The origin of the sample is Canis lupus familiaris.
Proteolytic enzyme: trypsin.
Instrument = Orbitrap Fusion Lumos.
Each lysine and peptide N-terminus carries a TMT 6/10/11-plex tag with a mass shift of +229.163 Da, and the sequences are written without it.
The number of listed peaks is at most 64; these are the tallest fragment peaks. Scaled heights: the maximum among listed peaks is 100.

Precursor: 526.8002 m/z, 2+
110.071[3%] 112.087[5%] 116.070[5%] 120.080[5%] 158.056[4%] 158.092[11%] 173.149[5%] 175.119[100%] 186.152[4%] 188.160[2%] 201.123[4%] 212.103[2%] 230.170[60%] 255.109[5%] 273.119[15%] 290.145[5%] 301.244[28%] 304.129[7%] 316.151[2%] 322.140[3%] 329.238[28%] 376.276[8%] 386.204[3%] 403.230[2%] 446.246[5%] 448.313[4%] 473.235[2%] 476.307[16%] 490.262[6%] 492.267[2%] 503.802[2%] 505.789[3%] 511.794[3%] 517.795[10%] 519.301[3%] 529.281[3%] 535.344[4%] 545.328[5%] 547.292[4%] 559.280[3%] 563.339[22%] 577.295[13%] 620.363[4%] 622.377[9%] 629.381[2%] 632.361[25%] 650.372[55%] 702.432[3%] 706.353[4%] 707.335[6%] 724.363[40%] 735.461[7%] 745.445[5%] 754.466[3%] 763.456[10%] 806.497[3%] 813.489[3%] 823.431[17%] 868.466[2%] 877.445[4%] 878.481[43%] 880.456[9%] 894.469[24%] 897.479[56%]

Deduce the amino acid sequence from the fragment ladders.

In neutral form, the 2+ precursor at m/z 526.8002 has a mass of 1051.586 Da.

Reading the y ions from the C-terminus, with water plus a proton (19.018) as the start:
y1 175.119: +156.101 = R
y2 290.145: +115.026 = D
y3 403.230: +113.085 = L/I
y4 490.262: +87.032 = S
y5 577.295: +87.033 = S
y6 724.363: +147.068 = F
Step from the last y ion to MH+: 328.23 = V with the terminal +229.16

b ladder, read from the N-terminal end, beginning with a proton (1.007):
b1 329.238: +328.231 = V with the terminal +229.16
b2 476.307: +147.069 = F
b3 563.339: +87.032 = S
b4 650.372: +87.033 = S
b5 763.456: +113.084 = L/I
b6 878.481: +115.025 = D
Delta (MH+ - H2O - last b): 156.10 = R

VFSSIDR, calculated mass 1051.586 Da, is the peptide that was matched. The mass differences alone cannot distinguish L from I.

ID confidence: 99%
Peaks accounted for: y1 (175.119), cleaved tag (230.170), b4 (650.372), b6 (878.481), y6 (724.363), a1 (301.244), b1 (329.238), b4-H2O (632.361), b3 (563.339), b2 (476.307), y2-NH3 (273.119), y5 (577.295), y1-NH3 (158.092), b5 (763.456), prec-H2O(2+) (517.795), a4 (622.377), a5 (735.461), internal FSS-H2O (304.129), y6-NH3 (707.335), y4 (490.262), y2 (290.145), imm(F) (120.080), b3-H2O (545.328), imm(R-NH3) (112.087), b5-H2O (745.445), a2 (448.313), a3 (535.344), y6-H2O (706.353), internal SI (201.123), y3-NH3 (386.204), y5-H2O (559.280), internal FSS (322.140), internal SID (316.151), y3 (403.230), y4-NH3 (473.235)